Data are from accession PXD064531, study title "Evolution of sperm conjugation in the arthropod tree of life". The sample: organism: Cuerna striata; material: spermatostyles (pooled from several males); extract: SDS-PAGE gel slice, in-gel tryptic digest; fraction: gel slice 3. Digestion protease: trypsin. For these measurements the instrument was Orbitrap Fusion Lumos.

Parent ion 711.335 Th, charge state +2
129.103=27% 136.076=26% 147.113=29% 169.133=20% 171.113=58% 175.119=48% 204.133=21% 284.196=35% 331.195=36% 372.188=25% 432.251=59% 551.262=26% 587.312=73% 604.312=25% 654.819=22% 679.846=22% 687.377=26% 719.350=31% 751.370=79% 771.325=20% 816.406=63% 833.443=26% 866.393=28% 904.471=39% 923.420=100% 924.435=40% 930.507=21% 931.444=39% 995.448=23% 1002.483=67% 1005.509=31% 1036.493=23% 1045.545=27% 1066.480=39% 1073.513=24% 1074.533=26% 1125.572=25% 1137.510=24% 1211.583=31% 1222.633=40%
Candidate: VGNDLGDFGDVSAR
Estimated probability: 99%
Modifications: none
Monoisotopic mass: 1420.6583 Da
Explained intensity: 27%
Bonds covered: 7 of 13
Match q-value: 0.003
What each peak is: 923.420 = y9; 751.370 = y7; 432.251 = y4; 175.119 = y1; 866.393 = y8; 129.103 = a2; 604.312 = y6; 1036.493 = y10